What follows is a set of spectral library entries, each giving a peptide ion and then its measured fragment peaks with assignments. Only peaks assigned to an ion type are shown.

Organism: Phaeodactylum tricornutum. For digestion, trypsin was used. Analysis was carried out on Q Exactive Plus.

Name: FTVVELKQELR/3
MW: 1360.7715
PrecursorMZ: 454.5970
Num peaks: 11
101.071 7 imm. Q
120.081 100 imm. F
158.091 6 y1-17
175.118 27 y1
221.128 9 a2
288.202 8 y2
545.304 8 y4
673.399 7 y5
786.477 8 y6
915.524 12 y7
1014.589 6 y8
How sure: very strong, 99%

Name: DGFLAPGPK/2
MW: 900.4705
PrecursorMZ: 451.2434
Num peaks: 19
70.066 19 imm. P
84.081 11 imm. K-17
86.097 52 imm. L/I
88.040 8 a1
120.081 100 imm. F
129.102 14 y1-18
130.086 3 y1-17
145.060 6 a2
147.112 7 y1
155.081 5 internal PG
173.055 6 b2
226.154 5 y2-18
244.165 19 y2
301.186 9 y3
320.123 5 b3
380.228 2 y4-18
398.239 40 y4
469.275 18 y5
582.359 14 y6
How sure: very strong, 99%

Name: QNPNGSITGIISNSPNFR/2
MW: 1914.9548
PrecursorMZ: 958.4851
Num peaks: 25
175.118 13 y1
212.102 22 internal NP
225.097 24 b2-18
226.081 15 b2-17
243.108 17 b2
269.123 15 internal PNG
356.154 18 internal PNGS
437.178 9 b4-17
494.197 15 b5-17
533.281 24 y4
581.229 8 b6-17
620.314 19 y5
734.354 15 y6
821.387 60 y7
837.432 17 y16^2+
934.472 69 y8
949.477 25 p-18^2+
1047.552 11 y9
1104.578 59 y10
1205.625 100 y11
1318.708 31 y12
1405.740 15 y13
1462.759 28 y14
1576.803 10 y15
1673.857 43 y16
How sure: very strong, 99%